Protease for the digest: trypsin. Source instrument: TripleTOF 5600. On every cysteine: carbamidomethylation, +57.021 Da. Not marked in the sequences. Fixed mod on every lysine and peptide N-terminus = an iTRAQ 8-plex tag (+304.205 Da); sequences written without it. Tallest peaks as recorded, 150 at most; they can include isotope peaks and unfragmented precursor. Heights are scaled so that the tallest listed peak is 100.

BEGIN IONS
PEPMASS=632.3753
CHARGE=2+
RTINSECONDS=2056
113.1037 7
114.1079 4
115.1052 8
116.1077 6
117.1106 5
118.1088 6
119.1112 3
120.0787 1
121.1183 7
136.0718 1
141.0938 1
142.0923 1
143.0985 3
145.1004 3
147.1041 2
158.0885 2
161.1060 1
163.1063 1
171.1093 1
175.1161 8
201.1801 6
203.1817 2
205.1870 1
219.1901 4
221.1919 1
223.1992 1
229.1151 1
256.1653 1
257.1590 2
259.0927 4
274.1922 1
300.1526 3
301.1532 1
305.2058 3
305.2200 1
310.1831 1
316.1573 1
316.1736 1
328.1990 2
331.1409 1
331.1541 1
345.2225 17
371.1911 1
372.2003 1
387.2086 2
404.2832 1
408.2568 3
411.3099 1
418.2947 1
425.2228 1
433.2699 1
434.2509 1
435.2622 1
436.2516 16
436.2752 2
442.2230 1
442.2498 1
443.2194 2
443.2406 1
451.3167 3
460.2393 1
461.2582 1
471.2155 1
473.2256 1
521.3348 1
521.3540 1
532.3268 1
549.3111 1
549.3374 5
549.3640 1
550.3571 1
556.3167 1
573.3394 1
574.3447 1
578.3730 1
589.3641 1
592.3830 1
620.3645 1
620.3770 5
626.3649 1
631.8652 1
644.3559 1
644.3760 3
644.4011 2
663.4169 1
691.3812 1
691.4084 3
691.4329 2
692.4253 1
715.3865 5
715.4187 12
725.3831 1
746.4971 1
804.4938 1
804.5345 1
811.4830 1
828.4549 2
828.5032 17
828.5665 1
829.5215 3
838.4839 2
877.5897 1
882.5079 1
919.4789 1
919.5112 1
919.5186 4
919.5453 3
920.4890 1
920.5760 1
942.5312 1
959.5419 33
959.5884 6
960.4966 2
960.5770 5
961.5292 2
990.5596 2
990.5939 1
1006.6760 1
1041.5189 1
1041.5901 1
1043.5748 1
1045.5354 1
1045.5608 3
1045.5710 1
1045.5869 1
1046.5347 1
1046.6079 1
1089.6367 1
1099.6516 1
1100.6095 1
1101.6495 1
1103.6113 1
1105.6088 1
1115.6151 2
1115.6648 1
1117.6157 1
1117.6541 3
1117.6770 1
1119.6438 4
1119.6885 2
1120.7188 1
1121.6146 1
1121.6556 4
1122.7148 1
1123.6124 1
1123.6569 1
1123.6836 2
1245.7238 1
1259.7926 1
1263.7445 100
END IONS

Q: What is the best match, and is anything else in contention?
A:
  MIAAIDAVR	confident, 99%

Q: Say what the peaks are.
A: 113.1037 -> tag reporter; 114.1079 -> tag reporter; 115.1052 -> tag reporter; 116.1077 -> tag reporter; 117.1106 -> tag reporter; 118.1088 -> tag reporter; 119.1112 -> tag reporter; 121.1183 -> tag reporter; 175.1161 -> y1+; 256.1653 -> int. IAA; 257.1590 -> y2-NH3+; 274.1922 -> y2+; 328.1990 -> y3-NH3+; 345.2225 -> y3+; 371.1911 -> int. AAID; 408.2568 -> a1+; 436.2516 -> b1+; 442.2498 -> y4-H2O+; 443.2194 -> y4-NH3+; 521.3348 -> a2+; 549.3374 -> b2+; 556.3167 -> y5-NH3+; 573.3394 -> y5+; 592.3830 -> a3+; 620.3770 -> b3+; 626.3649 -> y6-H2O+; 644.3760 -> y6+; 663.4169 -> a4+; 691.4084 -> b4+; 715.4187 -> y7+; 804.4938 -> b5+; 811.4830 -> y8-NH3+; 828.5032 -> y8+; 919.5186 -> b6+; 990.5596 -> b7+; 1089.6367 -> b8+; 1263.7445 -> p+

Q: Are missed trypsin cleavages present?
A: No missed cleavages.

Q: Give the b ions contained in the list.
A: b1, b2, b3, b4, b5, b6, b7 and b8.

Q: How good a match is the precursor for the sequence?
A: m/z (calc) = 632.3734; error = +2.9 ppm.